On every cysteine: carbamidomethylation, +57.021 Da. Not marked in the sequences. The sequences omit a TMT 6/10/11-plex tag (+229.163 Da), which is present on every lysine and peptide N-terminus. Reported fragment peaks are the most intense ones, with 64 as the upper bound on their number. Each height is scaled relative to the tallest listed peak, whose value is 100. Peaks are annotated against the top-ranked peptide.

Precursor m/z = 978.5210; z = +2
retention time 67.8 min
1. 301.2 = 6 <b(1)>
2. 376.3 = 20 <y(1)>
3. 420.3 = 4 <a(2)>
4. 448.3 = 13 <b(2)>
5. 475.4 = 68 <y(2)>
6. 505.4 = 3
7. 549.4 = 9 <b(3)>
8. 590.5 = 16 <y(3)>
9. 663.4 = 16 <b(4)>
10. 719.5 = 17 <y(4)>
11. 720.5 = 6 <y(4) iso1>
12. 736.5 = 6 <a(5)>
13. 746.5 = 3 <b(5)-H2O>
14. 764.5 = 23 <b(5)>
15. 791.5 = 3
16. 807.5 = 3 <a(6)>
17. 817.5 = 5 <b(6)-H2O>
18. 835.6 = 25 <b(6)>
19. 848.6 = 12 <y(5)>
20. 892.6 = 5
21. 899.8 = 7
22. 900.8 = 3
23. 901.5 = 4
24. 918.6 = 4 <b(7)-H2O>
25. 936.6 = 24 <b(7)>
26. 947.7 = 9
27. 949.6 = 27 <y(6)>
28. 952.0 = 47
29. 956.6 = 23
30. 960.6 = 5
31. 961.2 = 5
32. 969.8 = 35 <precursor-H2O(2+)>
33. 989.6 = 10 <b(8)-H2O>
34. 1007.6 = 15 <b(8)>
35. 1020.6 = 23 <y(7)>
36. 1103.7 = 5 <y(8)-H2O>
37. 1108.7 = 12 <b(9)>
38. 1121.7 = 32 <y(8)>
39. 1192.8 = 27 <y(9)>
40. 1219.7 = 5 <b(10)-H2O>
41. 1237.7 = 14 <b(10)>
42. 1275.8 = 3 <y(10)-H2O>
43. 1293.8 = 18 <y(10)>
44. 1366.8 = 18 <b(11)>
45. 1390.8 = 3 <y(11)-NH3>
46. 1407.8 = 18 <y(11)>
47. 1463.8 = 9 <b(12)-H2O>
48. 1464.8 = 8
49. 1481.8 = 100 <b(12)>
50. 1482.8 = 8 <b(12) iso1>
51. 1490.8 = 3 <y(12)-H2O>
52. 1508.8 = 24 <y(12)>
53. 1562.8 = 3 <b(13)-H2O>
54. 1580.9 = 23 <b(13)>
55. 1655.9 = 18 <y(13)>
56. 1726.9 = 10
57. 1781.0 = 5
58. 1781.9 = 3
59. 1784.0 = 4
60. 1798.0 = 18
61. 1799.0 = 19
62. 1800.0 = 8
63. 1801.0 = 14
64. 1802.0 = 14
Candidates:
  AFTNTATATEEDVK 99%
Modified residues: only the fixed ones
Formula: C79[13C]8H140N18[15N]2O30
Bond coverage: 13 of 13
Source protein: Sterile alpha motif domain-containing protein 9 (SAMD9, Q5K651)
Residues: 199-212
Species: Homo sapiens

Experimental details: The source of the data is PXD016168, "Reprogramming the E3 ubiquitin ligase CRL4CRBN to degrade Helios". Taxonomy: Homo sapiens. Sample details: run type: fraction series; strain: Jurkat; material: cells; health: T-cell acute lymphoblastic leukemia cell line; time: 4 hours; tmt channels: vehicle (DMSO) x3, ALV1 1 µM, ALV2 1 µM; fraction: 15. Peptides were produced with trypsin as the protease. The spectra come from Orbitrap Fusion Lumos, and fragmentation was by CID. Fragment m/z values are accurate only to about 0.5.